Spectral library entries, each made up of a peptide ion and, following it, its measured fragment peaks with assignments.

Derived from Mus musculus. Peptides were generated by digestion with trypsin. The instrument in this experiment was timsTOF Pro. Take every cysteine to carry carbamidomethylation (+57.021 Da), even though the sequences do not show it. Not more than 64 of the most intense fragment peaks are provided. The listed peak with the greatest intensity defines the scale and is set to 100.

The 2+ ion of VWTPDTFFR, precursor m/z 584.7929
258.162, 5 a2
270.142, 2
286.155, 6 b2
288.137, 2 int WT
387.205, 3 b3
415.188, 2
443.203, 3
449.241, 1
452.227, 1 y3-NH3
461.204, 1 int PDTF
461.730, 2
469.255, 2 y3
511.767, 1
530.300, 1
537.285, 1
542.324, 2
552.293, 1 y4-H2O
570.304, 18 y4
575.287, 1
608.277, 1
663.330, 2
667.312, 3
674.357, 1
685.330, 15 y5
689.455, 1
699.378, 1
709.339, 1
738.495, 4
747.346, 1
764.373, 2 y6-H2O
765.355, 3 y6-NH3
775.391, 1
782.382, 100 y6
786.408, 1
839.406, 8
865.417, 13 y7-H2O
881.475, 1
883.431, 73 y7
885.432, 3
893.420, 1
905.468, 2
918.430, 1
922.436, 2
934.446, 1
945.520, 2
1005.485, 1
1021.518, 6
1033.530, 2
1051.514, 8
1055.636, 2
1069.515, 3 y8
1107.574, 1
1150.568, 11
1167.636, 5
1169.560, 10
1475.731, 2
1489.771, 2
1557.808, 2
1621.704, 1
Match probability: 0.99

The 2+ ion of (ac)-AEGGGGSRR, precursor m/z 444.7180
329.185, 1
379.687, 1 y8-NH3++
385.225, 1
412.220, 1
418.226, 2
433.237, 1
458.246, 2 y4-NH3
471.269, 3
490.235, 2
515.267, 5 y5-NH3
518.269, 3
532.296, 3 y5
561.312, 1
572.293, 4 y6-NH3
586.305, 3
587.233, 1
589.308, 1 y6
604.317, 1
627.355, 1
629.312, 14 y7-NH3
637.351, 1
646.336, 11 y7
655.354, 2
657.371, 1
697.361, 2
699.343, 2
714.312, 3 b8
714.389, 4
716.342, 1
732.332, 5
741.329, 1
742.386, 3
758.353, 4 y8-NH3
760.407, 1
775.372, 5 y8
811.320, 2
855.373, 1
861.538, 1
870.441, 6
872.397, 2
888.437, 100
Match probability: 0.99

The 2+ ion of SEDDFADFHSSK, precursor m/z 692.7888
229.126, 2
321.175, 2 y3
332.107, 2 b3
356.178, 2
367.124, 2
373.171, 3
385.136, 3
403.147, 4
429.116, 2
447.136, 5 b4
458.223, 6
474.216, 3
477.249, 2
484.203, 6
501.246, 3
512.246, 2
539.247, 2
548.228, 3
558.236, 3
567.217, 2 b10-H2O++
571.307, 4
588.289, 3
591.328, 2
594.215, 2 b5
602.291, 11
605.305, 6 y5
608.331, 2
640.269, 2 y11-H2O++
665.339, 3
676.315, 3
683.814, 5
686.310, 3
701.360, 3
705.323, 2
709.316, 3
720.333, 11 y6
755.420, 2
765.352, 2
771.417, 3
788.390, 7
791.368, 18 y7
800.389, 3
865.470, 2
868.489, 6
885.445, 64
908.461, 2
931.473, 5
938.433, 8 y8
1003.429, 4
1014.484, 8
1028.525, 24
1053.459, 10 y9
1065.526, 2
1101.508, 2
1138.589, 5
1158.542, 16
1168.486, 19 y10
1287.568, 9
1297.606, 4
1320.667, 7
1349.608, 6
1355.640, 5
1367.633, 15
1384.652, 100
Match probability: 0.99